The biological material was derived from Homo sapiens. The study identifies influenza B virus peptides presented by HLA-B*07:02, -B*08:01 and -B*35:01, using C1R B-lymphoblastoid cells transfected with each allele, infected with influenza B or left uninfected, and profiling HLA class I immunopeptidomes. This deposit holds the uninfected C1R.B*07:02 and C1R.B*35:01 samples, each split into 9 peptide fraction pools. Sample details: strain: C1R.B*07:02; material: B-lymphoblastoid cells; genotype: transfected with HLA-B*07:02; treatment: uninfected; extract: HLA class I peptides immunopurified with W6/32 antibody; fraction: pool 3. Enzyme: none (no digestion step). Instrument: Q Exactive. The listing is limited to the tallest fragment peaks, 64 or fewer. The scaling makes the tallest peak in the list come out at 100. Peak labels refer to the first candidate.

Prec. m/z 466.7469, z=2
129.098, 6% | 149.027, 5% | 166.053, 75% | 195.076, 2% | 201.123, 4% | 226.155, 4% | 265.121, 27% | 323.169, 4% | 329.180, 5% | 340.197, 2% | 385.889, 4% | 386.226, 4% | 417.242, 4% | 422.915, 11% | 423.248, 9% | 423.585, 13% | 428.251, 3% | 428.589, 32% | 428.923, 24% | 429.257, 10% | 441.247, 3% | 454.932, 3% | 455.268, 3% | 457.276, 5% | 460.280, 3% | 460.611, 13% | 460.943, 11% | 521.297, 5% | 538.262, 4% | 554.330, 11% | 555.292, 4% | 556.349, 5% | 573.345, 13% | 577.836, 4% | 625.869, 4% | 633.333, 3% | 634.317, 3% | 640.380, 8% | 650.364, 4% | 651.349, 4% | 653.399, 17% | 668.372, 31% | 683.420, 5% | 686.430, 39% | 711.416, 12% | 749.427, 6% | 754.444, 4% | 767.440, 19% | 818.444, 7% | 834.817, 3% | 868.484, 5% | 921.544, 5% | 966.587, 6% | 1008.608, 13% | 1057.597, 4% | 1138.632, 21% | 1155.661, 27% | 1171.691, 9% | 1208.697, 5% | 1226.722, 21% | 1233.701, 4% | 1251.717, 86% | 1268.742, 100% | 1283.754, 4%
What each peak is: 166.05 y1 +M[+15.9949], 265.12 y2 +V, 818.44 y8, 340.20 b3 +NPK, 441.25 b4 +T, 555.29 b6 +GG, 668.37 b7 +I, 767.44 b8 +V, 201.12 y2-CH4SO, 428.25 y5-CH4SO, 754.44 y8-CH4SO, 195.08 b2-NH3, 323.17 b3-NH3, 538.26 b6-NH3, 650.36 b7-H2O, 651.35 b7-NH3, 749.43 b8-H2O, 640.38 a7, 329.18 TGGI internal, 554.33 PKTGGI internal
Sequences that fit:
- NPKTGGIVM[+15.9949] - 0.99
Elemental formula: C39H69N11O13S; Bonds covered: 6 of 8; Protein: Acetoacetyl-CoA synthetase (AACS, Q86V21); Protein positions: 528-536; Species: Homo sapiens; Precursor neutral mass: 931.479 Da